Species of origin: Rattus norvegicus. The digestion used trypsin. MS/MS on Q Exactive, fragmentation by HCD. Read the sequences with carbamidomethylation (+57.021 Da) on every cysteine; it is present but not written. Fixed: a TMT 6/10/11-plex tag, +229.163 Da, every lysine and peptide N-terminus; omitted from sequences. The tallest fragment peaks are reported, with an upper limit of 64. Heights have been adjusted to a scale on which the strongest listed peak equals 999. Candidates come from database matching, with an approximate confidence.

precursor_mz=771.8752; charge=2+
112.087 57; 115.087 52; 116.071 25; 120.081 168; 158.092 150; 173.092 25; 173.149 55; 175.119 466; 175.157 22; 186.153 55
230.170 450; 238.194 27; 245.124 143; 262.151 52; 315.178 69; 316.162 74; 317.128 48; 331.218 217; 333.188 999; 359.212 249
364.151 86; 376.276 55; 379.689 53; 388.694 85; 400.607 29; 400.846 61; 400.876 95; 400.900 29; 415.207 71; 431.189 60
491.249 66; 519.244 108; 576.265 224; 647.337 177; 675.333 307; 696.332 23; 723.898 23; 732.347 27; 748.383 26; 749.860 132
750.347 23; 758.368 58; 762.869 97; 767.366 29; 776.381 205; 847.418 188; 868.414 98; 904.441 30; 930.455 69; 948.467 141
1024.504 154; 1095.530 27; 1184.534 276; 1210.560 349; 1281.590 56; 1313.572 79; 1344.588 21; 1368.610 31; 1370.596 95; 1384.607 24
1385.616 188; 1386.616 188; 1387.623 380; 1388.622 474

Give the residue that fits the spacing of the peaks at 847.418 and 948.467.
The spacing comes out at 101.049. That corresponds to threonine (T), residue mass 101.048.

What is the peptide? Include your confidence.
  ECGVTATFDASR: 99%

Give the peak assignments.
333.188 -> y3, 175.119 -> y1, 230.170 -> intact tag, 1210.560 -> b9, 675.333 -> b4, 1184.534 -> y11, 359.212 -> b1, 576.265 -> b3, 331.218 -> a1, 776.381 -> b5, 847.418 -> b6, 647.337 -> a4, 120.081 -> immonium F, 1024.504 -> y10, 158.092 -> y1-NH3, 245.124 -> y2-NH3, 948.467 -> b7, 519.244 -> b2, 868.414 -> y8, 762.869 -> precursor-H2O++, 364.151 -> int TFD, 316.162 -> y3-NH3, 315.178 -> y3-H2O, 930.455 -> b7-H2O, 491.249 -> a2, 431.189 -> y4-NH3, 758.368 -> b5-H2O, 112.087 -> immonium R-NH3, 1281.590 -> b10, 262.151 -> y2, 317.128 -> int CGV, 767.366 -> y7, 1095.530 -> b8, 748.383 -> a5, 173.092 -> int TA, 696.332 -> y6, 750.347 -> y7-NH3